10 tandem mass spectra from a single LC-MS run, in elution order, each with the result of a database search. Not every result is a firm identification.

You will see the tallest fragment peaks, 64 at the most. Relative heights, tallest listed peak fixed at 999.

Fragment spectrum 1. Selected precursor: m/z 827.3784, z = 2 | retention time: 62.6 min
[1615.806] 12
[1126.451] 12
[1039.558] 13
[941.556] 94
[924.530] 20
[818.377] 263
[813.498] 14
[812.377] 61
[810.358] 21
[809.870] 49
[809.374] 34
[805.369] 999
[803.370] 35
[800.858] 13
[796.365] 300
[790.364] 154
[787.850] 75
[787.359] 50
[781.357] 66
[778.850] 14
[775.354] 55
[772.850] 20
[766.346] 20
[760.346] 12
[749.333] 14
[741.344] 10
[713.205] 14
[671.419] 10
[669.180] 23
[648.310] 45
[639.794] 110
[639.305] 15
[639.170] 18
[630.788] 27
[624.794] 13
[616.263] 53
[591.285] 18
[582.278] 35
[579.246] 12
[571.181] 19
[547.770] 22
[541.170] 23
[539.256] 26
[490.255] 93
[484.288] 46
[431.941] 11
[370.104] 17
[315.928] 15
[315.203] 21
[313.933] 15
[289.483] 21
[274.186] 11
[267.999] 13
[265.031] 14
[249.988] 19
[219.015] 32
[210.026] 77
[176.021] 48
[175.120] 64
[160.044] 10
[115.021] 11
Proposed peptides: unknown

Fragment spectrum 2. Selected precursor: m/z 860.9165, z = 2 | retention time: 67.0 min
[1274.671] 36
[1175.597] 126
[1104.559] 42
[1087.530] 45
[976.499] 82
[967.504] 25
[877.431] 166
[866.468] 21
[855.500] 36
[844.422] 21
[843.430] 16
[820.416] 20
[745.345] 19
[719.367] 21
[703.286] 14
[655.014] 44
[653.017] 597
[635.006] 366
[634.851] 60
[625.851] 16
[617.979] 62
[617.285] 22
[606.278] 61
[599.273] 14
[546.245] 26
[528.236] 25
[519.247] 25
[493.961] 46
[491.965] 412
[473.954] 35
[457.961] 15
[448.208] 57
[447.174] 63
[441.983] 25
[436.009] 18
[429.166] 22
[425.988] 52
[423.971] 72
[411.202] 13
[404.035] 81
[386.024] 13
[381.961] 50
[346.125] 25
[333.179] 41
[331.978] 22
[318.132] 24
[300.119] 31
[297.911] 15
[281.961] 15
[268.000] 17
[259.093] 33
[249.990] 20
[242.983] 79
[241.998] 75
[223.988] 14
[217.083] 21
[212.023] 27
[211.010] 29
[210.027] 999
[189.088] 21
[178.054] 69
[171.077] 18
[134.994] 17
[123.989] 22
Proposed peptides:
1) TSEEVAQVGTISAN[Deamidated]GEK: near certain, 99%
Matched peaks: 333.179 = y3; 448.208 = y4; 519.247 = y5; 606.278 = y6; 719.367 = y7; 820.416 = y8; 877.431 = y9; 976.499 = y10; 1104.559 = y11; 1175.597 = y12; 1274.671 = y13; 189.088 = b2; 318.132 = b3; 447.174 = b4; 546.245 = b5; 617.285 = b6; 745.345 = b7; 844.422 = b8; 1087.530 = y11-NH3; 171.077 = b2-H2O; 300.119 = b3-H2O; 429.166 = b4-H2O; 528.236 = b5-H2O; 599.273 = b6-H2O; 346.125 = internal SEE

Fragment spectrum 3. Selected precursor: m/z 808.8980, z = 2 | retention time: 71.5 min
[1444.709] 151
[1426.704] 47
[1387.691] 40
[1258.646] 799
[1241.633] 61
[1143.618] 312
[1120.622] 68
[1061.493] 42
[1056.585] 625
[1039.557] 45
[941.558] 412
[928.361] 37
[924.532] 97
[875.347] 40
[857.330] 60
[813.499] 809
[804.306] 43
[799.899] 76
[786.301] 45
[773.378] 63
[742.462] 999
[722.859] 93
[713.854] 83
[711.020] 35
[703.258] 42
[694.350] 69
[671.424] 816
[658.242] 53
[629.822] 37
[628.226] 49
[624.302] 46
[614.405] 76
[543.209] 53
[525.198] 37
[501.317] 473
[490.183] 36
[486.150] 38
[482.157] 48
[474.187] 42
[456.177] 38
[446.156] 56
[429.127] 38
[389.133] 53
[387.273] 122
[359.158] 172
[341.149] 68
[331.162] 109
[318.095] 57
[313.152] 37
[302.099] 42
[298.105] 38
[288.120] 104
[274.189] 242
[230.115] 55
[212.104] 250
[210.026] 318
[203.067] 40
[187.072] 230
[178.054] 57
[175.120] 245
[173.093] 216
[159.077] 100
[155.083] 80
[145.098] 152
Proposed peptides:
1) ATGEN[Deamidated]SDQAAGINIVR: near certain, 99%
Matched peaks: 175.120 = y1; 274.189 = y2; 387.273 = y3; 501.317 = y4; 614.405 = y5; 671.424 = y6; 742.462 = y7; 813.499 = y8; 941.558 = y9; 1056.585 = y10; 1143.618 = y11; 1258.646 = y12; 629.822 = y12++; 1387.691 = y13; 694.350 = y13++; 1444.709 = y14; 722.859 = y14++; 773.378 = y15++; 173.093 = b2; 230.115 = b3; 359.158 = b4; 474.187 = b5; 804.306 = b8; 875.347 = b9; 924.532 = y9-NH3; 1039.557 = y10-NH3; 1426.704 = y14-H2O; 713.854 = y14-H2O++; 155.083 = b2-H2O; 212.104 = b3-H2O; 341.149 = b4-H2O; 456.177 = b5-H2O; 543.209 = b6-H2O; 786.301 = b8-H2O; 857.330 = b9-H2O; 928.361 = b10-H2O; 145.098 = a2; 331.162 = a4; 799.899 = parent-H2O++; 159.077 = internal TG; 187.072 = internal GE; 203.067 = internal N[Deamidated]S; 288.120 = internal TGE; 302.099 = internal GEN[Deamidated]; 318.095 = internal N[Deamidated]SD; 389.133 = internal GEN[Deamidated]S; 446.156 = internal N[Deamidated]SDQ

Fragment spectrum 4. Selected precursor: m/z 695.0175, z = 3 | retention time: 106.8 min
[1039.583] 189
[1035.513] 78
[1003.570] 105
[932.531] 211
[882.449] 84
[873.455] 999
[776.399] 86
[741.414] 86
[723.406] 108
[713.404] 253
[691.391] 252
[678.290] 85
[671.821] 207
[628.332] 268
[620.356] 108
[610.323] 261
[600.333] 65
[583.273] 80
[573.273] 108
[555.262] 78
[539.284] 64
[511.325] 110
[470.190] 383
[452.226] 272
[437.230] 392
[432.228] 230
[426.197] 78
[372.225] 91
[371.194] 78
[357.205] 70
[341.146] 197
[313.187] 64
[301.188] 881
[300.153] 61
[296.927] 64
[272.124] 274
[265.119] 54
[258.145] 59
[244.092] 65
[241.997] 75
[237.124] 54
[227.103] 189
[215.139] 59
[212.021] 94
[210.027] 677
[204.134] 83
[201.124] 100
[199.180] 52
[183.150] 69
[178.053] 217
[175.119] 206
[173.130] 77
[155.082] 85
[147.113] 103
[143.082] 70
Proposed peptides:
1) SGLGELALPENEPGSSIMPGK: very likely, 90%
Matched peaks: 147.113 = y1; 204.134 = y2; 301.188 = y3; 432.228 = y4; 776.399 = y8; 873.455 = y9; 437.230 = y9++; 671.821 = y13++; 258.145 = b3; 628.332 = b7; 741.414 = b8; 426.197 = b5-H2O; 539.284 = b6-H2O; 610.323 = b7-H2O; 723.406 = b8-H2O; 600.333 = a7; 155.082 = internal PG; 173.130 = internal SI-CO; 201.124 = internal SI; 227.103 = internal PE; 244.092 = internal EN; 341.146 = internal PEN; 371.194 = internal GELA; 470.190 = internal PENE; 573.273 = internal PGSSIM

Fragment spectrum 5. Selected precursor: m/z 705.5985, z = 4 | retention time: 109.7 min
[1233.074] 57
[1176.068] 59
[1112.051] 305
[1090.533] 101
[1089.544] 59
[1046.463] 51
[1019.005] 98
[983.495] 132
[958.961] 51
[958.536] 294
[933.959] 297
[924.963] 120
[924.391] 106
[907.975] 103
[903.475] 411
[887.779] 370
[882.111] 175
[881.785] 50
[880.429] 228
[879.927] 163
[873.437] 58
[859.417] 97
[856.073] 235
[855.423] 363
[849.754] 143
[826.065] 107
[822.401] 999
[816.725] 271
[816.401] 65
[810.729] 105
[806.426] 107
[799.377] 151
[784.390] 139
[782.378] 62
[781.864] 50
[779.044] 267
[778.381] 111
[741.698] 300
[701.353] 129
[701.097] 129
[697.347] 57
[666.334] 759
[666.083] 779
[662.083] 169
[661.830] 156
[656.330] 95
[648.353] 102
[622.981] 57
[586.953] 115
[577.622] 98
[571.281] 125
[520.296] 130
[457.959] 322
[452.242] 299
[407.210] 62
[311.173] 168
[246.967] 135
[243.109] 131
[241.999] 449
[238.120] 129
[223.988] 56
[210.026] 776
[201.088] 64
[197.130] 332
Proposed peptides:
1) GTPVNQGEAVGVIAAQSIGEPGTQLTMR, carrying a calcium ion in place of two protons (+37.947 Da) at an undetermined site: toss-up, 40%
2) another sequence or form: toss-up, 60%
Matched peaks: 407.210 = y3; 520.296 = y4; 648.353 = y5; 806.426 = y7; 903.475 = y8; 452.242 = y8++; 799.377 = y15++; 933.959 = y18++; 983.495 = y19++; 1019.005 = y20++; 1112.051 = y22++; 1176.068 = y23++; 666.083 = y26++++; 924.963 = y18-H2O++; 238.120 = b3-H2O; 701.097 = parent-H2O++++; 701.353 = parent-NH3++++; 311.173 = internal PVN; 666.334 = y26++++ iso1

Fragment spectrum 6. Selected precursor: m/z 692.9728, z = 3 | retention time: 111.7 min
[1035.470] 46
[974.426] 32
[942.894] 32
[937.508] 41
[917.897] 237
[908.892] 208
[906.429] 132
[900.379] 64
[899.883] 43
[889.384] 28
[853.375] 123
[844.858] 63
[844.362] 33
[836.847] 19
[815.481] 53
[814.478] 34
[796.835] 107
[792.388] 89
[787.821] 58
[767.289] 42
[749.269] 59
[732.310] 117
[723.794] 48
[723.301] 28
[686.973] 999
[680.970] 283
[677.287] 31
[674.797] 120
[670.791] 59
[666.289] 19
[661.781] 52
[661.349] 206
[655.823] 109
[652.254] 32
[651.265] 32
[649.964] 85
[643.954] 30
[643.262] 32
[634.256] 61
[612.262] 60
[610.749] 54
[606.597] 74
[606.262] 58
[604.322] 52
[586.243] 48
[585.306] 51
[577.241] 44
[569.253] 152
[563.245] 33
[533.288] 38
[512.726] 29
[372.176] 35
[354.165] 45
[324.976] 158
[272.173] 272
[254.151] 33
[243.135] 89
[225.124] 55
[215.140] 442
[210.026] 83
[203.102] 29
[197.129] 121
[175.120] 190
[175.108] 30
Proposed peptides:
1) EIELEDKFENMGAQMVR and a calcium ion in place of two protons (+37.947 Da), position not fixed by the fragments: very likely, 90%
Matched peaks: 175.120 = y1; 533.288 = y4; 604.322 = y5; 661.349 = y6; 792.388 = y7; 906.429 = y8; 1035.470 = y9; 655.823 = y11++; 796.835 = y13++; 853.375 = y14++; 569.253 = y14+++; 917.897 = y15++; 612.262 = y15+++; 974.426 = y16++; 649.964 = y16+++; 243.135 = b2; 372.176 = b3; 652.254 = b5; 767.289 = b6; 586.243 = b9++; 643.262 = b10++; 836.847 = b14++; 787.821 = y13-H2O++; 844.362 = y14-H2O++; 844.858 = y14-NH3++; 908.892 = y15-H2O++; 225.124 = b2-H2O; 354.165 = b3-H2O; 749.269 = b6-H2O; 512.726 = b8-H2O++; 577.241 = b9-H2O++; 634.256 = b10-H2O++; 942.894 = b16-H2O++; 215.140 = a2; 686.973 = parent-H2O+++

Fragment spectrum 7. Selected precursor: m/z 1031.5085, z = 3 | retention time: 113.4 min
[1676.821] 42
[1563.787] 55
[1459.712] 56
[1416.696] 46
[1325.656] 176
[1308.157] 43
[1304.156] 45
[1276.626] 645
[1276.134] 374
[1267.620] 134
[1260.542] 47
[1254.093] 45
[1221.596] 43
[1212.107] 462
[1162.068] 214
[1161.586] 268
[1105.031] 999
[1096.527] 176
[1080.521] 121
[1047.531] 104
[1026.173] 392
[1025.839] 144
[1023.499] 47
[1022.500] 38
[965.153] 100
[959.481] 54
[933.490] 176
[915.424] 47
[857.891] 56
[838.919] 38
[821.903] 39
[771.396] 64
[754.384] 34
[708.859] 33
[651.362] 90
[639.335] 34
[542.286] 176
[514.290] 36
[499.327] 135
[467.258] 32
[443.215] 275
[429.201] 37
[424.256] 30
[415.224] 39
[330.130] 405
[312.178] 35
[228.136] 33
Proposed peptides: none found

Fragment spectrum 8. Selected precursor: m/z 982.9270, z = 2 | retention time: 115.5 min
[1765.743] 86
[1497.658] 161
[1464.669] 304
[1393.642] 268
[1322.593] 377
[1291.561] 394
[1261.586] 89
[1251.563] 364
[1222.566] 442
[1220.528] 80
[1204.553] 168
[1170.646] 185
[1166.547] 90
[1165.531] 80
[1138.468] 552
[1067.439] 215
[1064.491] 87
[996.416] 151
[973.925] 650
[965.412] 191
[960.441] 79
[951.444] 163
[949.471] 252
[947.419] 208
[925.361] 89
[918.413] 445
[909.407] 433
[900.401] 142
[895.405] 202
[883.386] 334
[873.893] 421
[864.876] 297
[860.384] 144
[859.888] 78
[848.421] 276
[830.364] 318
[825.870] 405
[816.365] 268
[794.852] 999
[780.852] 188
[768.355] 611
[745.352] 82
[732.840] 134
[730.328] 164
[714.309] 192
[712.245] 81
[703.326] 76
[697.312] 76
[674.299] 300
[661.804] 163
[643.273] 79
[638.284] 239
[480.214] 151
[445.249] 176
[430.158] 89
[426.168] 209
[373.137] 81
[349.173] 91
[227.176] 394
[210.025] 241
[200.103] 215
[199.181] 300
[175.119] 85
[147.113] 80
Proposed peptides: not identified

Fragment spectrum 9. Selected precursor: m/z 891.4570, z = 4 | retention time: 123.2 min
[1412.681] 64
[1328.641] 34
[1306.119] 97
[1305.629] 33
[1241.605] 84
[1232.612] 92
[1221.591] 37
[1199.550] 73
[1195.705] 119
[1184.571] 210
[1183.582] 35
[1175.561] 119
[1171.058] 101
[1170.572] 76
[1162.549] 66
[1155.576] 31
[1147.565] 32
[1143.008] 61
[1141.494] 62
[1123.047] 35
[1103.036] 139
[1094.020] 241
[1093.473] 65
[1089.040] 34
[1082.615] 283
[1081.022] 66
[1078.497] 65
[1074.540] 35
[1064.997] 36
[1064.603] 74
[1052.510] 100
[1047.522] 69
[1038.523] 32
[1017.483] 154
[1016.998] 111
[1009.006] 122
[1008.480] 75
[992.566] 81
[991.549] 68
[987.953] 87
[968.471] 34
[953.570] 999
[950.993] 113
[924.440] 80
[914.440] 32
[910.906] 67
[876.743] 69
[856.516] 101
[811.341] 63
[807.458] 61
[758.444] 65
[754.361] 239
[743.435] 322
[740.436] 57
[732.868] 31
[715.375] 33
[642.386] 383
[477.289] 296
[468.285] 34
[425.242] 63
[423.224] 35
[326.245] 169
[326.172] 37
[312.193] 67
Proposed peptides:
1) VILVNSNPATIMTDPELADATYIEPITPEVVAK with a potassium ion in place of a proton (+37.956 Da); the site is not settled: toss-up, 40%
2) another sequence or form: toss-up, 60%
Matched peaks: 642.386 = y6; 743.435 = y7; 856.516 = y8; 953.570 = y9; 477.289 = y9++; 1082.615 = y10; 1195.705 = y11; 1047.522 = y19++; 1155.576 = y21++; 326.245 = b3; 740.436 = b7; 468.285 = y9-H2O++; 1064.603 = y10-H2O; 1038.523 = y19-H2O++; 991.549 = b10-H2O; 312.193 = internal PIT; 326.172 = internal PEV; 425.242 = internal PEVV

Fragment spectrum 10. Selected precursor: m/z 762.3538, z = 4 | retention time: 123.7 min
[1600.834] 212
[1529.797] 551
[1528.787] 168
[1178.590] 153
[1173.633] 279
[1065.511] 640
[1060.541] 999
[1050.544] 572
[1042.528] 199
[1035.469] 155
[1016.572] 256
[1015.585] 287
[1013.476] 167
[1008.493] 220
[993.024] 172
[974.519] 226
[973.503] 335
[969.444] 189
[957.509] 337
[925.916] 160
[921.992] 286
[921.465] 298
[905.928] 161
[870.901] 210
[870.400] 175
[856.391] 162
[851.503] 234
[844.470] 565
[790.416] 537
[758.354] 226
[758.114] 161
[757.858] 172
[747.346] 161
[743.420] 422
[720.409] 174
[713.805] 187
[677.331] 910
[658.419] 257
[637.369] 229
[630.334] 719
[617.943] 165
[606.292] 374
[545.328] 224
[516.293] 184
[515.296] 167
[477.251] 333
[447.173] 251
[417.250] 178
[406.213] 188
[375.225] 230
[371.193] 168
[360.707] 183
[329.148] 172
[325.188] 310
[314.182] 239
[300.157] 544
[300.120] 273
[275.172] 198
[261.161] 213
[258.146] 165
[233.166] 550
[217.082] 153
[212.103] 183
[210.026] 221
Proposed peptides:
1) TSEEVAQVGTISANGEKEIGSMIAEAMQK, carrying a calcium ion in place of two protons (+37.947 Da) at an undetermined site: toss-up, 40%
2) another sequence or form: toss-up, 60%
Matched peaks: 275.172 = y2; 406.213 = y3; 477.251 = y4; 606.292 = y5; 677.331 = y6; 790.416 = y7; 921.465 = y8; 1008.493 = y9; 1065.511 = y10; 1178.590 = y11; 447.173 = b4; 870.400 = b17++; 258.146 = y2-NH3; 300.120 = b3-H2O; 925.916 = b18-H2O++; 757.858 = parent-H2O++++; 300.157 = internal EVA; 758.114 = parent-H2O++++ iso1; 870.901 = b17++ iso1

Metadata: Peptides were produced with trypsin as the protease. Spectrometer: Q Exactive.